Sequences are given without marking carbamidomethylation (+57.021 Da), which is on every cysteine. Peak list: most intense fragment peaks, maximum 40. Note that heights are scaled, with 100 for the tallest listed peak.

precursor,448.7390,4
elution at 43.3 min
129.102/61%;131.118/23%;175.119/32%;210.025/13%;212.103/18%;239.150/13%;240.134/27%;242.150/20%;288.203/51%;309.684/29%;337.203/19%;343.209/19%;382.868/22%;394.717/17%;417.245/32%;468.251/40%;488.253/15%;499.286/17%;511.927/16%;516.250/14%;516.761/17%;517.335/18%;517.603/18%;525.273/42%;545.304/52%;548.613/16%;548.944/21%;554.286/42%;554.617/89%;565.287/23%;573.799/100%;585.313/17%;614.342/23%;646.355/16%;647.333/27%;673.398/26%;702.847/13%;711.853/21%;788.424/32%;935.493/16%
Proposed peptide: LQKEFPNFDKQELR - 0.99
Precursor error: -2.6 ppm | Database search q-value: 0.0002 | From protein: SWI/SNF-related matrix-associated actin-dependent regulator of chromatin subfamily A containing DEAD/H box 1 (SMARCAD1, Q9H4L7) | Protein positions: 259-272 | Organism: Homo sapiens | Precursor neutral mass: 1790.927 Da | Order not fixed by the main ion series: L1-Q2
Matched peaks:
m/z 573.80: y9++
m/z 545.30: y4
m/z 288.20: y2
m/z 525.27: y8++
m/z 468.25: y7++
m/z 788.42: y6
m/z 417.25: y3
m/z 175.12: y1
m/z 647.33: y10++
m/z 673.40: y5
m/z 565.29: y9-NH3++
m/z 382.87: y9+++
m/z 711.85: y11++
m/z 242.15: b2
m/z 337.20: y5++
m/z 212.10: PN internal
m/z 517.60: y12+++
m/z 499.29: b4
m/z 516.76: y8-NH3++
m/z 394.72: y6++
m/z 646.36: b5
m/z 935.49: y7
m/z 702.85: y11-H2O++

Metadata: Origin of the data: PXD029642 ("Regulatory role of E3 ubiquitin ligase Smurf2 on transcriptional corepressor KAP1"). Taxon: Homo sapiens. Experimental condition: strain: HEK293T; material: cells; genotype: FLAG-KAP1 overexpression. Cleaved with trypsin. For these measurements the instrument was Q Exactive and fragmentation was done by HCD.